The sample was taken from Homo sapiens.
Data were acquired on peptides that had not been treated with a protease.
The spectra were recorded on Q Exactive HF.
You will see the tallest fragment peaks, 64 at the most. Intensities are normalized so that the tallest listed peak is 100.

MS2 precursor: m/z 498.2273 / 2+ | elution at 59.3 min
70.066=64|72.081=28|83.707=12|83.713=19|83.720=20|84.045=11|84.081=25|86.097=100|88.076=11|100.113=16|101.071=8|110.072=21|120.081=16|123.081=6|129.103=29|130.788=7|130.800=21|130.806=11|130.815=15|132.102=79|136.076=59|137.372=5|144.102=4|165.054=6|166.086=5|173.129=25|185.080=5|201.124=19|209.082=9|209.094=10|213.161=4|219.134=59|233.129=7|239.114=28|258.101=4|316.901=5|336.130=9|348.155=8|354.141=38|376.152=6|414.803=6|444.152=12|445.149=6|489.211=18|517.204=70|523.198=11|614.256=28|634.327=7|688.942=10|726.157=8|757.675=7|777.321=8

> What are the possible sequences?
THDYPYSL
ID confidence: 0.99
Runners-up: nothing close

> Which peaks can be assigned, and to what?
86.097 is imm(L/I); 132.102 is y1; 517.204 is b4; 70.066 is imm(P); 219.134 is y2; 136.076 is imm(Y); 354.141 is b3; 239.114 is b2; 614.256 is b5; 110.072 is imm(H); 201.124 is y2-H2O; 489.211 is a4; 336.130 is b3-H2O; 777.321 is b6; 348.155 is internal PYS; 376.152 is internal DYP

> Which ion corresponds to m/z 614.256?
The peak at m/z 614.256 belongs to b5, i.e. the first 5 residues (THDYP), charge 1+.

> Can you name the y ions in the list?
y1 and y2.

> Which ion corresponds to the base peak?
What appears at m/z 86.097 is imm(L/I), namely the immonium ion of leucine or isoleucine.